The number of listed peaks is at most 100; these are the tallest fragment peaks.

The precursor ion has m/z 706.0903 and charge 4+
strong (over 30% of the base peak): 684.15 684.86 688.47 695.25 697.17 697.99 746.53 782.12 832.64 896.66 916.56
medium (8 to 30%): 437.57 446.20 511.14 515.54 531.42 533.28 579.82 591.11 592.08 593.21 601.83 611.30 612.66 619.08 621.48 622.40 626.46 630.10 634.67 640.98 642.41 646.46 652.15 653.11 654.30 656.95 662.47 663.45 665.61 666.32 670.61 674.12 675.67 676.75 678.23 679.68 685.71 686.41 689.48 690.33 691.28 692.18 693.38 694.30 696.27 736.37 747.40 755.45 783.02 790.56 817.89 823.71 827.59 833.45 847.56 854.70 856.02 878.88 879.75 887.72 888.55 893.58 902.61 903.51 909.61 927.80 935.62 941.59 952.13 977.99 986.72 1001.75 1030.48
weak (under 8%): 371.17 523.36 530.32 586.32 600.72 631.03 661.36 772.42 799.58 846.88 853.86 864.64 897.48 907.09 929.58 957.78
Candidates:
  IGRIADEFQQTAAEDDEQGRFPAEK (almost certain)
Modifications: none
Monoisotopic mass: 2820.3315 Da
Bonds covered: 6 of 24
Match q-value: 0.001
Protein match: Putative acyl-CoA dehydrogenase YdbM (ydbM, P96608)
Residues: 17-41
Observed mass: 2820.332 Da
Annotation: 626.46 -> b6, 746.53 -> y13 2+, 755.45 -> b7, 782.12 -> y14 2+, 832.64 -> y15 2+ or y22 3+, 896.66 -> y16 2+, 902.61 -> b8, 903.51 -> b8 isotope, 1030.48 -> b9

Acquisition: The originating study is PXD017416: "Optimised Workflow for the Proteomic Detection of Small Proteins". The sample originates from Bacillus subtilis subsp. subtilis str. 168. The sample: strain: 168 trp+; material: cells; extract: Lys-C digest; method: LTQ Orbitrap Elite, CID. Fragmentation = CID. Fragment masses are of low resolution, good to about 0.5 m/z.